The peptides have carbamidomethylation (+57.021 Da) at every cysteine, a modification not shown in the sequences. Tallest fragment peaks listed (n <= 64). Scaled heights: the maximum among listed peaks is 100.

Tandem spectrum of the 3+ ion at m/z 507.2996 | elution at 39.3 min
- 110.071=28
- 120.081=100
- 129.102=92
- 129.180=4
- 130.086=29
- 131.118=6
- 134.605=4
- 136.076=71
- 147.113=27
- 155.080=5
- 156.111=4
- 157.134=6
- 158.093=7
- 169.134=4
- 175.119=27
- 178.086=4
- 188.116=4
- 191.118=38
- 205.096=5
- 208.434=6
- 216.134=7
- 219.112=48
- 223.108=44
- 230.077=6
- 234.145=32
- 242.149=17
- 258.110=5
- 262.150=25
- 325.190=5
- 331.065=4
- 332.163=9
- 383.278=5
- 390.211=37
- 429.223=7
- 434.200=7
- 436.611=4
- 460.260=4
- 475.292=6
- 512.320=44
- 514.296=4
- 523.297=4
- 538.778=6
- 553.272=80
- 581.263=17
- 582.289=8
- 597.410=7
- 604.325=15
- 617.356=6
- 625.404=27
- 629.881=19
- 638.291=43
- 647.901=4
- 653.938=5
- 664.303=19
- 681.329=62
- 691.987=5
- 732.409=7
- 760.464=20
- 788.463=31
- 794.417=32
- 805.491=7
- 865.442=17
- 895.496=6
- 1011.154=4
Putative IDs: {"RLIELYKEAGISK": "firm"}
Modifications: none
Theoretical neutral mass: 1518.8770 Da
Precursor mass error: -0.0 ppm
Intensity explained: 34%
Taxon: Homo sapiens
Observed mass: 1518.877 Da
Residues the ladder does not order: R1-I3, A9-I11
Matched peaks:
y1-H2O	129.102
y1-NH3	130.086
imm(Y)	136.076
y1	147.113
y2-H2O	216.134
y2	234.145
internal AGI	242.149
internal EAG	258.110
b3	383.278
y5	475.292
b4	512.320
b8-H2O 2+	514.296
b8 2+	523.297
a5	597.410
y6	604.325
b5	625.404
b6	788.463
y8	895.496
Probable second peptide in the scan: FAIQYGTGR [z=2] - y1 175.119, b2 219.112, y4 390.211, b4 460.260, y5 553.272, y6 681.329, y7 794.417

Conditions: Species of origin: Homo sapiens. The study asks whether proteolytic degradation of podocyte cytoskeletal proteins in kidneys donated after brain death relates to post-transplant graft dysfunction. Pooled donor kidney biopsies from suboptimal and good outcome groups were separated by SDS-PAGE, and gel lanes were cut into slices for protein topography and migration analysis (PROTOMAP). Each pool was run in two aliquot lanes. Sample conditions: run type: fraction series; material: kidney cortex biopsy, pooled; fraction: gel slice 16. Digested with trypsin. The instrument in this experiment was Q Exactive HF.